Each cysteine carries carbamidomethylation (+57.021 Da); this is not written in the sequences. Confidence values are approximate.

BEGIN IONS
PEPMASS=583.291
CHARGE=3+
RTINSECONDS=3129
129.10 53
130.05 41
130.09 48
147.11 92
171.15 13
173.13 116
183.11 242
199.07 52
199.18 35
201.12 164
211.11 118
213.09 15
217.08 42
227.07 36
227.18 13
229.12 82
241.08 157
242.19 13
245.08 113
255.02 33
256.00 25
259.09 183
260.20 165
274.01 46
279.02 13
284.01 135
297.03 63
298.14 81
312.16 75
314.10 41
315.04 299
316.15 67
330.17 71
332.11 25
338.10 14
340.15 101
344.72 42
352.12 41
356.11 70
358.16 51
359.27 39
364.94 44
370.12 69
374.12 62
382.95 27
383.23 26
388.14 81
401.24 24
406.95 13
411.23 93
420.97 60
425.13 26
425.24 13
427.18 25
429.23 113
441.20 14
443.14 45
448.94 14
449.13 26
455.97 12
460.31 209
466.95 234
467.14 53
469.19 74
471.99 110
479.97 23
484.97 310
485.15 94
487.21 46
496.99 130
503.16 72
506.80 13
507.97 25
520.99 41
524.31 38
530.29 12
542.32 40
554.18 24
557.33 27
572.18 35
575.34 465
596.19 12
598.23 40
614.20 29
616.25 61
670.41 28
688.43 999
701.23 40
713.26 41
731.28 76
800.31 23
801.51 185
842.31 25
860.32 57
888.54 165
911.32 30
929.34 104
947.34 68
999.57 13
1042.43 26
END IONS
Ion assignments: 147.11 -> y1 +K; 260.20 -> y2 +I; 359.27 -> y3 +V; 460.31 -> y4 +T; 575.34 -> y5 +D; 688.43 -> y6 +L; 344.72 -> y6++; 801.51 -> y7 +I; 888.54 -> y8 +S; 229.12 -> b2 +EV; 358.16 -> b3 +E; 487.21 -> b4 +E; 616.25 -> b5 +E; 731.28 -> b6 +D; 860.32 -> b7 +E; 947.34 -> b8 +S; 129.10 -> y1-H2O; 130.09 -> y1-NH3; 242.19 -> y2-H2O; 557.33 -> y5-H2O; 670.41 -> y6-H2O; 999.57 -> y9-H2O; 211.11 -> b2-H2O; 340.15 -> b3-H2O; 469.19 -> b4-H2O; 598.23 -> b5-H2O; 713.26 -> b6-H2O; 842.31 -> b7-H2O; 929.34 -> b8-H2O; 1042.43 -> b9-H2O; 201.12 -> a2; 330.17 -> a3; 199.07 -> internal-ES-H2O; 199.18 -> internal-IL-CO; 217.08 -> internal-ES; 227.07 -> internal-ED-H2O; 227.18 -> internal-IL; 241.08 -> internal-EE-H2O; 245.08 -> internal-ED; 259.09 -> internal-EE; 298.14 -> internal-DTV-H2O; 314.10 -> internal-DES-H2O; 316.15 -> internal-DTV; 332.11 -> internal-DES; 356.11 -> internal-EED-H2O; 370.12 -> internal-EEE-H2O; 374.12 -> internal-EED; 388.14 -> internal-EEE; 429.23 -> internal-SILD; 503.16 -> internal-EEED
Putative IDs:
1) EVEEEDESILDTVIK | near certain
Chemical formula: C74H122N16O32
Cleavages seen: 13 of 14
Protein match: Complexin-1 (CPLX1, O14810)
Protein positions: 108-122
Organism: Homo sapiens

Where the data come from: Organism: Homo sapiens. Peptides were fragmented with HCD.